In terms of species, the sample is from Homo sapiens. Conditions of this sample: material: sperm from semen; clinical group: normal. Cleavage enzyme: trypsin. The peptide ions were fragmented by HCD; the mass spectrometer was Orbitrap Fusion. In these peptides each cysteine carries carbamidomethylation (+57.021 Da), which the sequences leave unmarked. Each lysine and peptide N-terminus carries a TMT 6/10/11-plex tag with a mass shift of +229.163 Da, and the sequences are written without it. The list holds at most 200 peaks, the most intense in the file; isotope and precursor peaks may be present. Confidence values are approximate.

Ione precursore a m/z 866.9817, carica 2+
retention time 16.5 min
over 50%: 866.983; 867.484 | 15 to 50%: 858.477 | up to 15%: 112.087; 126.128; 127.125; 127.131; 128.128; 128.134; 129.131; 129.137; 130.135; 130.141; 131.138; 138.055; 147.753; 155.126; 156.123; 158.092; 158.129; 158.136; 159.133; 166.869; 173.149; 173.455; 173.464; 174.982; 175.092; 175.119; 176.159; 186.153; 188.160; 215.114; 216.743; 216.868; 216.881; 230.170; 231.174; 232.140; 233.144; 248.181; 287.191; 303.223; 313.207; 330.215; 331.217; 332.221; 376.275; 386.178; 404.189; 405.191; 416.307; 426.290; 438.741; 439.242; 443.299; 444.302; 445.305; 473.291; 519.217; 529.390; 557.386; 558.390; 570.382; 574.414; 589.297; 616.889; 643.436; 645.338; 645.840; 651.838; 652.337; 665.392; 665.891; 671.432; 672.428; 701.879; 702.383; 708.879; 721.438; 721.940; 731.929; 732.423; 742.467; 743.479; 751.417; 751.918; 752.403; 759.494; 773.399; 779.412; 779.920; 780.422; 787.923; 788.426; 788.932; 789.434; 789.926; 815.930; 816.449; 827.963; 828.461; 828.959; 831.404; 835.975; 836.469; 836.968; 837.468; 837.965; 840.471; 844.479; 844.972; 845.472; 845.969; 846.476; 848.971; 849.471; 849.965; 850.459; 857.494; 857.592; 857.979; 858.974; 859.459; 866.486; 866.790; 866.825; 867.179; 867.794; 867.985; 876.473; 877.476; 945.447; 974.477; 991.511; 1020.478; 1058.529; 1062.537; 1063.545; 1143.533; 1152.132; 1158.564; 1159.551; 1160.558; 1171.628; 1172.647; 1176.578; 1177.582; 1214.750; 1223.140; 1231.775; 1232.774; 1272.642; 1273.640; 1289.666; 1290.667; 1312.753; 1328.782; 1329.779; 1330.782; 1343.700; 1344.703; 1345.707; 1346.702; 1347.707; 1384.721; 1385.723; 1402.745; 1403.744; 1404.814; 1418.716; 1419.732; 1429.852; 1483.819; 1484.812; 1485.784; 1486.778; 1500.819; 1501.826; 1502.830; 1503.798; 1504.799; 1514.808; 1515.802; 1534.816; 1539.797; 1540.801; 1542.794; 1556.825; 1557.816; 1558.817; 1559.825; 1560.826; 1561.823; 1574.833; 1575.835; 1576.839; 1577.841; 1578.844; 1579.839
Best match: TIINADKDGDGR
Confidence: confident
Precursor mass error: -1.9 ppm
Matched intensity: 78%
Protein match: Calcineurin subunit B type 1 (PPP3R1, P63098)
Protein's organism: Homo sapiens
Residues whose order the peaks leave open: G9-D10
Peak labels: Imm-R-17 112.087, reporter 126.128, reporter 127.125, reporter 127.131, reporter 128.128, reporter 128.134, reporter 129.131, reporter 129.137, reporter 130.135, reporter 130.141, reporter 131.138, y1-17 158.092, y1 175.119, y2-17 215.114, tag ion 230.170, tag ion isotope 231.174, y2 232.140, y2 isotope 233.144, a1 303.223, b1 331.217, b1 isotope 332.221, y4-18 386.178, y4 404.189, y4 isotope 405.191, a2 416.307, b2-18 426.290, y6^2+ 438.741, y6^2+ isotope 439.242, b2 444.302, b2 isotope 445.305, int DK 473.291, y5 519.217, a3 529.390, b3 557.386, b3 isotope 558.390, a4 643.436, y10^2+ 645.338, y10^2+ isotope 645.840, b8^2+ 665.392, b8^2+ isotope 665.891, b4 671.432, y11^2+ 701.879, y11^2+ isotope 702.383, b5 742.467, b10^2+ 751.417, b10^2+ isotope 751.918, b6-17 840.471, b6 857.494, precursor-18^2+ 857.979, precursor-17^2+ 858.477, precursor-17^2+ isotope 858.974, precursor^2+ 866.983, precursor^2+ isotope 867.484, precursor^2+ 2nd isotope 867.985, y6 876.473, y6 isotope 877.476, y7-17 974.477, y8 1062.537, y8 isotope 1063.545, y9-18 1158.564, y9-17 1159.551, y9-17 isotope 1160.558, y9 1176.578, y9 isotope 1177.582, b7 1214.750, y10-17 1272.642, y10-17 isotope 1273.640, y10 1289.666, y10 isotope 1290.667, b8-17 1312.753, b8 1329.779, b8 isotope 1330.782, y11-17 1385.723, y11 1402.745, y11 isotope 1403.744, b10-18 1483.819, b10-18 isotope 1484.812, b10 1501.826, b10 isotope 1502.830